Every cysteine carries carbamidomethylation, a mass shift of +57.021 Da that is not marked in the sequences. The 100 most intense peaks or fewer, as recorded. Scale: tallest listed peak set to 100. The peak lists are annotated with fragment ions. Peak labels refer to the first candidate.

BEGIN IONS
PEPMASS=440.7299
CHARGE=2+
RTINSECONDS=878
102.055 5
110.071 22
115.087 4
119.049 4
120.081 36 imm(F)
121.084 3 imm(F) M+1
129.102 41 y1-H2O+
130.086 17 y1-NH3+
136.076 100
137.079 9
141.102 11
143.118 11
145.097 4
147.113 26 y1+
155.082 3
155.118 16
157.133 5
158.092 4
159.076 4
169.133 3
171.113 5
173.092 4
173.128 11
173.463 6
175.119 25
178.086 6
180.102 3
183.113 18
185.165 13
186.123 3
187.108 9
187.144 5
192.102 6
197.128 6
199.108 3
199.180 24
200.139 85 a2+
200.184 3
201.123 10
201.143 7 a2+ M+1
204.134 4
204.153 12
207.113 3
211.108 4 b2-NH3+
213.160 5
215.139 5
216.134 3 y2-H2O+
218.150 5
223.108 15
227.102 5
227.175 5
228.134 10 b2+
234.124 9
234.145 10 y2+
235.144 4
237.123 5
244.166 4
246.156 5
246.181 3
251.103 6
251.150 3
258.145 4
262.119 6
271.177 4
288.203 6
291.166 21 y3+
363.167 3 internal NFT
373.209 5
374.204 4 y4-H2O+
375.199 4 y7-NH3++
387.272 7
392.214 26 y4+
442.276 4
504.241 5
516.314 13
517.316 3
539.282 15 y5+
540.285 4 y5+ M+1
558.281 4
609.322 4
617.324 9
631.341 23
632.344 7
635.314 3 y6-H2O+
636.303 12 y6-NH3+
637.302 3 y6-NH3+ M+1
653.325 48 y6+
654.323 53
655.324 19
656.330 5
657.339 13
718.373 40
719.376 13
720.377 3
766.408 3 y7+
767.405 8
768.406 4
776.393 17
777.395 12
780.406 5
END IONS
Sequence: NINFTGSK (secure)
Mods: none
Molecular formula: C38H61N11O13
Precursor mass error: +0.2 ppm
Cleavages seen: 7 of 7
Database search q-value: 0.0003
Order taken from the database: none

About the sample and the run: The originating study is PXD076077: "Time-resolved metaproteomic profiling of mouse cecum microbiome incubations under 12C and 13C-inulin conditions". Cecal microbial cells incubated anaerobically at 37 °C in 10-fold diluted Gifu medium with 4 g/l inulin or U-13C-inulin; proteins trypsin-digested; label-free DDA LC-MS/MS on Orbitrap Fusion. The digestion used trypsin. MS instrument: Orbitrap Fusion | fragmentation: HCD.